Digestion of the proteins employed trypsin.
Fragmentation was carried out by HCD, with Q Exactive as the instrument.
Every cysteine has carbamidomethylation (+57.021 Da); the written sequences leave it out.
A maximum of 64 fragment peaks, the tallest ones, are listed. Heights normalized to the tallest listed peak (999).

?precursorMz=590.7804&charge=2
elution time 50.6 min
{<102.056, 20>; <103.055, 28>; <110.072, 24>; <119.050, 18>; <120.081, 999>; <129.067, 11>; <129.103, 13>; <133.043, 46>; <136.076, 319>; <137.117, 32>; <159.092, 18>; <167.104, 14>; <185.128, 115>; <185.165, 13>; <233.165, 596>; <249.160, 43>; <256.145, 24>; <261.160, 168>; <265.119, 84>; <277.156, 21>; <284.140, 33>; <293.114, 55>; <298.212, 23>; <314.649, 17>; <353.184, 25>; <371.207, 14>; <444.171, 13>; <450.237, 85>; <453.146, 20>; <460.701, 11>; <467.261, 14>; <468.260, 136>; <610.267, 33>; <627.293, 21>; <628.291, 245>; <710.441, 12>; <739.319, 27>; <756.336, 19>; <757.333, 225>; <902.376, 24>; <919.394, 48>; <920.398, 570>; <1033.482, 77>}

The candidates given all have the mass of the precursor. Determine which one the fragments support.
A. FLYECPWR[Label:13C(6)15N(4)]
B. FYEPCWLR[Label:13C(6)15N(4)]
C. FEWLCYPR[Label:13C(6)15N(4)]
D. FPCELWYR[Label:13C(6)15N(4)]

FLYECPWR[Label:13C(6)15N(4)], labeled A. Looking at matched b and y ions, we get 10 for A, 3 for B, 2 for C and 2 for D.

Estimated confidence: 0.99
Annotation:
102.056,imm(E)
120.081,imm(F)
133.043,imm(C(cam))
136.076,imm(Y)
159.092,imm(W)
185.128,y1
233.165,a2
249.160,internal-LY-CO
256.145,internal-PW-CO
261.160,b2
265.119,internal-YE-CO
277.156,internal-LY
284.140,internal-PW
293.114,internal-YE
314.649,y4^2+
371.207,y2
444.171,internal-CPW
453.146,internal-YEC
460.701,y6^2+
468.260,y3
628.291,y4
739.319,y5-H2O
757.333,y5
920.398,y6
1033.482,y7